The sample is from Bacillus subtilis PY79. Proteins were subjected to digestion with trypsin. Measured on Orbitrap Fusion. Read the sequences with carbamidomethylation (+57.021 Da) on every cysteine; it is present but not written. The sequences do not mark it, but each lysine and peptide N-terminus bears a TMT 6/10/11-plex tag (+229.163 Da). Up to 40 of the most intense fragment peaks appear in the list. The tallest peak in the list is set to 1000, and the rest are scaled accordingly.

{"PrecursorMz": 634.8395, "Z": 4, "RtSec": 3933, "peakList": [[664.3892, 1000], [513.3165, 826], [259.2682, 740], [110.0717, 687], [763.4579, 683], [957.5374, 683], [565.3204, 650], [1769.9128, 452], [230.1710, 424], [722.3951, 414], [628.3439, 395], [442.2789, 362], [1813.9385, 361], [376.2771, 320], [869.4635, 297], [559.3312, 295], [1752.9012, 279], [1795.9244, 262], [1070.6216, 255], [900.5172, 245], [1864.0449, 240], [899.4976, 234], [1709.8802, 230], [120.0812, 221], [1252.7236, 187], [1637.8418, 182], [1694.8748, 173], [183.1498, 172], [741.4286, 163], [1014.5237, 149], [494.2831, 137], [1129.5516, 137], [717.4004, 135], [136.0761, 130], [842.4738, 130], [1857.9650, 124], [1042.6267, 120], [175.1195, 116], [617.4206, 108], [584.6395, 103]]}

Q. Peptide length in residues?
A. The peptide has 22 residues.

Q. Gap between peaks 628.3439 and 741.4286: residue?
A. Observed difference: 113.0847. Matching residue: leucine or isoleucine (L/I). Residue mass: 113.0841.

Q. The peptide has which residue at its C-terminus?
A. Arginine (R).

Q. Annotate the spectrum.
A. 175.1195 -> y1 +R | 442.2789 -> y4 +PIG | 513.3165 -> y5 +A | 628.3439 -> y6 +D | 741.4286 -> y7 +I | 842.4738 -> y8 +T | 899.4976 -> y9 +G | 1014.5237 -> y10 +D | 1129.5516 -> y11 +D | 494.2831 -> b2 +YT | 565.3204 -> b3 +A | 664.3892 -> b4 +V | 763.4579 -> b5 +V | 900.5172 -> b6 +H | 957.5374 -> b7 +G | 1070.6216 -> b8 +L | 1637.8418 -> b13 | 1694.8748 -> b14 +G | 1795.9244 -> b15 +T | 1252.7236 -> b10-H2O | 1042.6267 -> a8 | 110.0717 -> imm H | 136.0761 -> imm Y | 230.1710 -> whole tag

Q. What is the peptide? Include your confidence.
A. YTAVVHGLISHDDGTIDAPIGR
Confidence in the match: near certain
Other possibilities: -

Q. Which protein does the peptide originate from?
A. Uncharacterized RNA pseudouridine synthase YlyB (ylyB, Q45480), residues 170 to 191.

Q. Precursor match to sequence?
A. Referenced to the computed m/z of 634.8394, the error is +0.2 ppm.

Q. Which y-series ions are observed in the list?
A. y1, y4, y5, y6, y7, y8, y9, y10 and y11.

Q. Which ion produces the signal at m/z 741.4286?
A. The peak at m/z 741.4286 belongs to y7, i.e. the last 7 residues (IDAPIGR), charge 1+.